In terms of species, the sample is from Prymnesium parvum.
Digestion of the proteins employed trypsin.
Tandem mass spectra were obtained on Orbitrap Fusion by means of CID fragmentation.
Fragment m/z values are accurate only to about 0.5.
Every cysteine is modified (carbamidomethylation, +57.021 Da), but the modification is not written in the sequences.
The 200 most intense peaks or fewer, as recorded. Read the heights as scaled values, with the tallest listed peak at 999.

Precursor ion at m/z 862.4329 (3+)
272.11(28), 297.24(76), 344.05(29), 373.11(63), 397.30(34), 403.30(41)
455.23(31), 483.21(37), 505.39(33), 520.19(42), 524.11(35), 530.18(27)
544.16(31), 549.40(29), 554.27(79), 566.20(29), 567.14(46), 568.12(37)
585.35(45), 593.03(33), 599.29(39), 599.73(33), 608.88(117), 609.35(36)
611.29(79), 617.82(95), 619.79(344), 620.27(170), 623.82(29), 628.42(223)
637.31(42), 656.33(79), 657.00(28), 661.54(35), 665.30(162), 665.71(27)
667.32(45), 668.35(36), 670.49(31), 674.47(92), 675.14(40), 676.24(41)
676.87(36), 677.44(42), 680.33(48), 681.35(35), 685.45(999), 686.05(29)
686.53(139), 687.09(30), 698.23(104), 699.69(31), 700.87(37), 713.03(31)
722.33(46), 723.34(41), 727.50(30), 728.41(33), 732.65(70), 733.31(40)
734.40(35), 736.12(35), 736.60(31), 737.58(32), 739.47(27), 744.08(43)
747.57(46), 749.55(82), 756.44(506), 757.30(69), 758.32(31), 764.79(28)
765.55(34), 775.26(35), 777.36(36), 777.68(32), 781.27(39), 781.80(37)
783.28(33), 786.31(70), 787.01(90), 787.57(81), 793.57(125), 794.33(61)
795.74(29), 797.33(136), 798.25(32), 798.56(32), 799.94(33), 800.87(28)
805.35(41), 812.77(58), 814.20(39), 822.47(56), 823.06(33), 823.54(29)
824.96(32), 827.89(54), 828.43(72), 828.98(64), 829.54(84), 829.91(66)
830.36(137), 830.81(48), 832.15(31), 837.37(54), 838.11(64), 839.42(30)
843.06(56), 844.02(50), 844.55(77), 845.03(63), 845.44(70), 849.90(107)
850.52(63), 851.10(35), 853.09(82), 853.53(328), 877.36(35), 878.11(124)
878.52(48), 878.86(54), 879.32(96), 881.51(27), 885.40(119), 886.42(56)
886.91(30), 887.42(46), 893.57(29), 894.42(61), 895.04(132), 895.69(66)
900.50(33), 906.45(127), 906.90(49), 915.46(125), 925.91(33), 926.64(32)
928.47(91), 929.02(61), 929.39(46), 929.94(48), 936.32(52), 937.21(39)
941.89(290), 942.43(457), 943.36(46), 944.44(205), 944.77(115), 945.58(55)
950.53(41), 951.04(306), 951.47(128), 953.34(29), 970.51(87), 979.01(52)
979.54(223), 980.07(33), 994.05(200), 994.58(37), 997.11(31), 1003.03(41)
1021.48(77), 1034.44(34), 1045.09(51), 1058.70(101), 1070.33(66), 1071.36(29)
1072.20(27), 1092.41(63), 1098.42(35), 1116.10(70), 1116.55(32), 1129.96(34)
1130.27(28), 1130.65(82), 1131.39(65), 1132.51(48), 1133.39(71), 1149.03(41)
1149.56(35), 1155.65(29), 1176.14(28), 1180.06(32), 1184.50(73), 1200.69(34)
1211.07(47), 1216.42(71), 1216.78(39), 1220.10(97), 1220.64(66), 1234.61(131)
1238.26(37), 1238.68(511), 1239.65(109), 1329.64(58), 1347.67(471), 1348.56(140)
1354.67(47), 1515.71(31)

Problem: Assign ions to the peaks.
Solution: 403.30 -> y4; 628.42 -> y6 +PQ; 685.45 -> y7 +G; 756.44 -> y8 +A; 942.43 -> y9 +W; 1238.68 -> y12 +PAQ; 619.79 -> y12++; 1234.61 -> b10; 617.82 -> b10++; 1347.67 -> b11 +L; 674.47 -> b11++; 1515.71 -> b13 +PA; 915.46 -> b15++ +QW; 951.04 -> b16++ +A; 979.54 -> b17++ +G; 1220.10 -> b22++; 665.30 -> b11-H2O++; 749.55 -> b13-H2O++; 906.45 -> b15-H2O++; 757.30 -> y8 iso1; 943.36 -> y9 iso1; 1239.65 -> y12 iso1; 1348.56 -> b11 iso1

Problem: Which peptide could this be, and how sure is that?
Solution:
1. ETLFRDEELTLPAQWAGPQNAAK 0.99